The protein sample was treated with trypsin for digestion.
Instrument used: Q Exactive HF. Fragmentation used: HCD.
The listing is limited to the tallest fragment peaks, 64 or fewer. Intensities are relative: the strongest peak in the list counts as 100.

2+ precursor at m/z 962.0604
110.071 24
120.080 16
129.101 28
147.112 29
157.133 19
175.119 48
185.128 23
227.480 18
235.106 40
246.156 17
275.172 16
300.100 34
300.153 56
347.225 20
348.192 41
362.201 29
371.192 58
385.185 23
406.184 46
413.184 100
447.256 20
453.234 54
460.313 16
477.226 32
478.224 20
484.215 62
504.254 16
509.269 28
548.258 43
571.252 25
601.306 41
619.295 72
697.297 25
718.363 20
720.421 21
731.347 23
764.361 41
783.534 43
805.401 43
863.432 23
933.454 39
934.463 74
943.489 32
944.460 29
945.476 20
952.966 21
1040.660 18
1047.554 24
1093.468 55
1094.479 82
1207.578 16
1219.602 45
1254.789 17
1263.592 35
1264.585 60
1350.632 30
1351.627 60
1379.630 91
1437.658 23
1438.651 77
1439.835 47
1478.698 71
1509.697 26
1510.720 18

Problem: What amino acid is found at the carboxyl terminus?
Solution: K (lysine).

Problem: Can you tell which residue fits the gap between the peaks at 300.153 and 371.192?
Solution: The spacing of 71.039 matches alanine (A), whose residue mass is 71.037.

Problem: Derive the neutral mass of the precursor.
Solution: The neutral mass is 1922.106 Da, from (m/z − 1.00728) × 2.

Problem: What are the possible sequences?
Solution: ALN(+0.98)ALGQDVEKPLILTVK 99%

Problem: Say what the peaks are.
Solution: {"y1-H2O": 129.10, "y1": 147.11, "a2": 157.13, "b2": 185.13, "b3": 300.15, "y3": 347.23, "b4": 371.19, "y4": 460.31, "y13^2": 720.42, "y7": 783.53, "y9": 1040.66, "b12-H2O": 1219.60, "y11": 1254.79, "y13": 1439.84}

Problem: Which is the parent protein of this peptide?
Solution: Desmoglein 3 (DSG3, E1BM91), residues 128 to 145.

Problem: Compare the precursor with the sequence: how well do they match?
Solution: Using the theoretical m/z of 962.0617, one obtains an error of -1.3 ppm.

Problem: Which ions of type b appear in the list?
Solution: b2, b3 and b4.